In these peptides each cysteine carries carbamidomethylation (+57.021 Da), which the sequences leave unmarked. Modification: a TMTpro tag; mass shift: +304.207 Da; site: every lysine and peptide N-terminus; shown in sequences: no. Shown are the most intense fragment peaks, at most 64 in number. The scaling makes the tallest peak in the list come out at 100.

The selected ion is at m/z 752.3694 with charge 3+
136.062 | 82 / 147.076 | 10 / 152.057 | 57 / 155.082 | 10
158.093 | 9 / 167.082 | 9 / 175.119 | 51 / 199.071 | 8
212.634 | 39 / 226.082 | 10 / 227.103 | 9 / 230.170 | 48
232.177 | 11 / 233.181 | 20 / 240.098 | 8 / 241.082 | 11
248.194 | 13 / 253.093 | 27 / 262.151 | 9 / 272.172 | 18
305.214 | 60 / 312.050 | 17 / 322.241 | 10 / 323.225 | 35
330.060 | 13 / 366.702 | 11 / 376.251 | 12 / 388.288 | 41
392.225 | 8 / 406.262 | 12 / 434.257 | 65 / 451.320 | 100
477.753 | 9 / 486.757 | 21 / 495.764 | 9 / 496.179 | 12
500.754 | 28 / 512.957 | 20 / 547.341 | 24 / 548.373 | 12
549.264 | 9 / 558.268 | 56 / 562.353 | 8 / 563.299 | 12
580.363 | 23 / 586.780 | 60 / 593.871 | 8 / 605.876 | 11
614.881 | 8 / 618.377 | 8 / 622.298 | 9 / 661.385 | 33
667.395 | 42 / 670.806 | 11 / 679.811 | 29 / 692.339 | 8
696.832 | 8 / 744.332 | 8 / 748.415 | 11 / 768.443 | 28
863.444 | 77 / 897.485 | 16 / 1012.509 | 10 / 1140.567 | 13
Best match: ELNSN[+0.9840]HDGADETSEK 99%
Modified residues: deamidation on N5 | Calculated mass: 2254.0846 Da | Precursor error: +0.8 ppm | Bonds covered: 14 of 14 | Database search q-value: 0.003 | Residues whose order the peaks leave open: none
Marked peaks:
253.093  internal-N[+0.9840]H
305.214  intact tag
406.262  a1
434.257  b1
451.320  y1
500.754  b6(2+)
547.341  b2
549.264  b7-H2O(2+)
558.268  b7(2+)
562.353  y2-H2O
580.363  y2
586.780  b8(2+)
622.298  b9(2+)
661.385  b3
667.395  y3
670.806  b10-H2O(2+)
679.811  b10(2+)
696.832  y10(2+)
744.332  b11(2+)
748.415  b4
768.443  y4
863.444  b5
897.485  y5
1012.509  y6
1140.567  y8

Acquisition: Sample source (organism): Mus musculus. The peptides result from digestion with trypsin. Run on Q Exactive HF, fragmented with HCD.